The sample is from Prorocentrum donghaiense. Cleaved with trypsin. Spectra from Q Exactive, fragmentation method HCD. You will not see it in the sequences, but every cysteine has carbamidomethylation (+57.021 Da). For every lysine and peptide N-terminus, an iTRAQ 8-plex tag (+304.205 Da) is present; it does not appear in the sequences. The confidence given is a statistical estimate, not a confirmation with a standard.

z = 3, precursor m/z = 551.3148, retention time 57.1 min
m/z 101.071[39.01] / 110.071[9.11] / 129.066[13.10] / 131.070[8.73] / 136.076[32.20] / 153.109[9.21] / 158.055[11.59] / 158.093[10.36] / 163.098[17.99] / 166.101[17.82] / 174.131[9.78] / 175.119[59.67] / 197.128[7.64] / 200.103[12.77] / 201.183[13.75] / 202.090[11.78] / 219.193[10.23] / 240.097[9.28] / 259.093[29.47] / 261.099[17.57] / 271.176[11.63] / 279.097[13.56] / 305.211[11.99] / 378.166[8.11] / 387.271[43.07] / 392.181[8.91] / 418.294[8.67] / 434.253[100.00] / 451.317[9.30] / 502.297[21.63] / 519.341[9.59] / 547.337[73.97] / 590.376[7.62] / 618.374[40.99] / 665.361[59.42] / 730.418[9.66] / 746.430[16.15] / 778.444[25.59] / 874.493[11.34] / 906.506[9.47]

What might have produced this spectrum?
ELAQQIYDVLR, 99%

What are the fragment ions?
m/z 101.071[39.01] immonium Q / 110.071[9.11] ? / 129.066[13.10] ? / 131.070[8.73] ? / 136.076[32.20] immonium Y / 153.109[9.21] ? / 158.055[11.59] ? / 158.093[10.36] y1-NH3 / 163.098[17.99] ? / 166.101[17.82] ? / 174.131[9.78] ? / 175.119[59.67] y1 / 197.128[7.64] ? / 200.103[12.77] int(AQ) / 201.183[13.75] ? / 202.090[11.78] ? / 219.193[10.23] ? / 240.097[9.28] ? / 259.093[29.47] ? / 261.099[17.57] ? / 271.176[11.63] y2-NH3 / 279.097[13.56] int(YD) / 305.211[11.99] intact tag / 378.166[8.11] int(YDV) / 387.271[43.07] y3 / 392.181[8.91] int(IYD) / 418.294[8.67] ? / 434.253[100.00] b1 / 451.317[9.30] ? / 502.297[21.63] y4 / 519.341[9.59] a2 / 547.337[73.97] b2 / 590.376[7.62] a3 / 618.374[40.99] b3 / 665.361[59.42] y5 / 730.418[9.66] ? / 746.430[16.15] b4 / 778.444[25.59] y6 / 874.493[11.34] b5 / 906.506[9.47] y7

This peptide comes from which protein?
ATP-dependent RNA helicase (PCOR1329_LOCUS7424, A0ABN9PZJ8, Prorocentrum cordatum), residues 105 to 115.

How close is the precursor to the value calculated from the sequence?
A theoretical m/z of 551.3155 puts the error at -1.3 ppm.